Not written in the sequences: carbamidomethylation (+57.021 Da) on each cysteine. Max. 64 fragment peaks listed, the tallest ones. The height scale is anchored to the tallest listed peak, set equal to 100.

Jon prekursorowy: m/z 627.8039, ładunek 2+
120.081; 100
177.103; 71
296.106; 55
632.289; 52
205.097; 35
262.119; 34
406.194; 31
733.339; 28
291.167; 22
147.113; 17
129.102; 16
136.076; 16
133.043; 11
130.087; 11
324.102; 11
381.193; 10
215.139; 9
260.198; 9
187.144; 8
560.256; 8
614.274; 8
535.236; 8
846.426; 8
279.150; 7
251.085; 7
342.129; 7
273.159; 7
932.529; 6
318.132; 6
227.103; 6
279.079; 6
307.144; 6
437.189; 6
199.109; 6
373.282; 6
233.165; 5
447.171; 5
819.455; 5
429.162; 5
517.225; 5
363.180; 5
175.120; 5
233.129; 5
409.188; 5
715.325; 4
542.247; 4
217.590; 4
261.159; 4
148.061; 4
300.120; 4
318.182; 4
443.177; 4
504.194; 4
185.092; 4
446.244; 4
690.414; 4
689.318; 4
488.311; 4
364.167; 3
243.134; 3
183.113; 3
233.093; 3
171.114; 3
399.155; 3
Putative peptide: GFGFITPEDGSK (secure)
Intensity explained: 69%
Backbone bonds with an ion: 9 of 11
Organism: Proteus mirabilis
Observed mass: 1253.593 Da
Peak annotations:
mz,ion
120.081,Imm-F
129.102,y1-H2O
130.087,y1-NH3
147.113,y1
171.114,internal TP-CO
177.103,a2
187.144,internal IT-CO
199.109,internal TP
205.097,b2
215.139,internal IT
227.103,internal PE
233.165,internal FI-CO
261.159,internal FI
262.119,b3
273.159,y3-H2O
291.167,y3
318.182,internal GFI
342.129,internal PED
381.193,a4
399.155,internal PEDG
406.194,y4
409.188,b4
443.177,internal TPED
517.225,y5-H2O
535.236,y5
614.274,y6-H2O
632.289,y6
715.325,y7-H2O
733.339,y7
846.426,y8

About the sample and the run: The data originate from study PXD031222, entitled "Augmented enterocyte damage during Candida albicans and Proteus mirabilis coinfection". Organisms in this study: Candida albicans and Proteus mirabilis HI4320. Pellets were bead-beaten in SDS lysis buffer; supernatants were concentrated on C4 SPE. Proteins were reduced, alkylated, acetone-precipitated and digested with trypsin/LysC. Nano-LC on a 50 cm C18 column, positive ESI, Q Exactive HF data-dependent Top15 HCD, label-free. The sample: strain: HI4320; medium: KBM cell culture medium; treatment: none (unconditioned medium); time: 5 h. Proteolytic enzyme: trypsin. Spectrometer: Q Exactive HF.